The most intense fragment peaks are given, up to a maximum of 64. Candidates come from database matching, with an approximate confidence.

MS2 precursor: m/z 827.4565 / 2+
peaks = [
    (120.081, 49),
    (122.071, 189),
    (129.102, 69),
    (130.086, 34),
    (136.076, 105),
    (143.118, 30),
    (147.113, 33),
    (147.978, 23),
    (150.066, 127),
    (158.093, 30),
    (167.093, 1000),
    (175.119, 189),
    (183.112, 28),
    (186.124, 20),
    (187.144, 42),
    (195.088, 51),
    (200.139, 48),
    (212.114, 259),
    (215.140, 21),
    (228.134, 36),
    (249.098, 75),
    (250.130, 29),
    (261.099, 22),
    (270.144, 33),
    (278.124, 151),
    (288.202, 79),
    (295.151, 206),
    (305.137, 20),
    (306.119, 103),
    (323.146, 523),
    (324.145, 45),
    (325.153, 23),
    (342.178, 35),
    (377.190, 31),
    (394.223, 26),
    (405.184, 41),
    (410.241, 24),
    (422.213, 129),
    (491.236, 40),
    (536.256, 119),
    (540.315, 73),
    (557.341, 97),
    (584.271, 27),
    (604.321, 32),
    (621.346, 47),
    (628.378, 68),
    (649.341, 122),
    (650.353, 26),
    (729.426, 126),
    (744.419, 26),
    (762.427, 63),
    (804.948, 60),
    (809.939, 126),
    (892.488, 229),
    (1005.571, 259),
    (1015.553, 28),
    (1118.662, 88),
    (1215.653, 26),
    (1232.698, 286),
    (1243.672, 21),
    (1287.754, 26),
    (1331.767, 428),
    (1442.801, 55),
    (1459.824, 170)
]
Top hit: (+57.02)-HQVNILYTAPTAIR
Confidence: 70%
Close rivals: H(+57.02)QVNILYTAPTAIR (prob. 20%)
Protein's organism: Escherichia coli
Observed mass: 1652.898 Da
Ions assigned (best match): 167.093 -> a1, 323.146 -> b2, 1331.767 -> y12, 1232.698 -> y11, 1005.571 -> y9, 892.488 -> y8, 295.151 -> a2, 175.119 -> y1, 1459.824 -> y13, 422.213 -> b3, 729.426 -> y7, 649.341 -> b5, 536.256 -> b4, 136.076 -> immonium Y, 306.119 -> b2-NH3, 557.341 -> y5, 1118.662 -> y10, 288.202 -> y2, 540.315 -> y5-NH3, 628.378 -> y6, 762.427 -> b6, 1442.801 -> y13-NH3, 195.088 -> b1, 200.139 -> internal QV-CO, 621.346 -> a5, 405.184 -> b3-NH3, 228.134 -> internal QV, 342.178 -> internal QVN, 270.144 -> internal TAP, 158.093 -> y1-NH3, 744.419 -> b6-H2O, 394.223 -> a3, 305.137 -> b2-H2O

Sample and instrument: The sample originates from Escherichia coli. Digestion was done with trypsin. Spectra were acquired by HCD fragmentation; the instrument was Q Exactive.